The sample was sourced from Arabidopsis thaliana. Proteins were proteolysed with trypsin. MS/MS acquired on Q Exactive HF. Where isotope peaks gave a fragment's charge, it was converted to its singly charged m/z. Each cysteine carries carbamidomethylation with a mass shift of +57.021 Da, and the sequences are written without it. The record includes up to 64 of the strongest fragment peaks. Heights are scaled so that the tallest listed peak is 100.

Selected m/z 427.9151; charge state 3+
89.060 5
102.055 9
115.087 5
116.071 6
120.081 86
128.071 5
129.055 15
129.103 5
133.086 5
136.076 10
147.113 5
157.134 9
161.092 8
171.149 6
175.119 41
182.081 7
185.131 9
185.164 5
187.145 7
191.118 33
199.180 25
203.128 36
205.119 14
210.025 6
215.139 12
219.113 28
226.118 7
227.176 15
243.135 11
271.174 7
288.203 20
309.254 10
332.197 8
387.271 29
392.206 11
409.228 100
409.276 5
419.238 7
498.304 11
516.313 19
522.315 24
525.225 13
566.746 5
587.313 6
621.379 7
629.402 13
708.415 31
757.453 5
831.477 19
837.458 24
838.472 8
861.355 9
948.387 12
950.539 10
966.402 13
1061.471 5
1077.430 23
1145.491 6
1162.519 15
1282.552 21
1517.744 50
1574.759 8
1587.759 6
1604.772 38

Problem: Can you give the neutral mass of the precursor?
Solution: Neutral mass = 3 × (m/z − 1.00728) = 1280.723 Da.

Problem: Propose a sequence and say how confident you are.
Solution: FAILESVLPHR, confident, 99%

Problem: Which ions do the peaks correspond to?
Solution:
mz,ion
102.055,E immonium
120.081,F immonium
157.134,AI-CO internal
175.119,y1
185.131,AI internal
191.118,a2
199.180,IL-CO internal
205.119,y3(2+)
215.139,LE-CO internal
219.113,b2
227.176,IL internal
243.135,LE internal
332.197,b3
392.206,y3-NH3
409.228,y3
522.315,y4
621.379,y5
708.415,y6
837.458,y7
950.539,y8

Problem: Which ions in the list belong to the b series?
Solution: b2 and b3.

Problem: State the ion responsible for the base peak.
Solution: m/z 409.228 represents y3, namely the last 3 residues (PHR), charge 1+.

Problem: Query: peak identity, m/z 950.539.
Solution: Peak m/z 950.539 -> y8: the last 8 residues (LESVLPHR), charge 1+.